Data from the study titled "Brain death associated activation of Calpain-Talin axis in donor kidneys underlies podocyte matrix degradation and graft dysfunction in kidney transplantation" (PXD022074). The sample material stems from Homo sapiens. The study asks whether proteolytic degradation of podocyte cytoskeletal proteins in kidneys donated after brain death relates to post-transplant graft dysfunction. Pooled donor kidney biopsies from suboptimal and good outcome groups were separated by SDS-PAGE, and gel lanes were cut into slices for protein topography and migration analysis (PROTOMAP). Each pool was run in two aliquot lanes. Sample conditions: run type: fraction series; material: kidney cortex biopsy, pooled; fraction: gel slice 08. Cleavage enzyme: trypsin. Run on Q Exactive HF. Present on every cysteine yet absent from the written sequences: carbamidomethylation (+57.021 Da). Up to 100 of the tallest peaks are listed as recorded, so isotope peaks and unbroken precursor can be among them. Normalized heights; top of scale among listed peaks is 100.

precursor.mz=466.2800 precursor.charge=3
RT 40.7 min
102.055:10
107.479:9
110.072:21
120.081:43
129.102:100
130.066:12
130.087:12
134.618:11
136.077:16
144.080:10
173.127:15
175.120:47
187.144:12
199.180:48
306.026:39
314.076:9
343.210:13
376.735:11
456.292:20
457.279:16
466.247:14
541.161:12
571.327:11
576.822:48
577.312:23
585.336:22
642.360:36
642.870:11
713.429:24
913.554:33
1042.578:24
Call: ILQETVKELAPR
Confidence: 90%
Mods: none
Formula: C62H109N17O19
Theoretical neutral mass: 1395.8086 Da
Precursor mass error: +6.9 ppm
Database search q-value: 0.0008
Protein: Hexokinase HKDC1 (HKDC1, Q2TB90)
Position in protein: 873-884
Measured neutral mass: 1395.818 Da
Residues whose order the peaks leave open: L2-Q3, T5-V6, A10-P11
Peak annotations: y1 +R at 175.120; y3 +AP at 343.210; y4 +L at 456.292; y5 +E at 585.336; y6 +K at 713.429; y8 +TV at 913.554; y8^2 at 457.279; y9 +E at 1042.578; y11^2 +LQ at 642.360; y10-H2O^2 at 576.822; y10-NH3^2 at 577.312; a2 at 199.180; immonium E at 102.055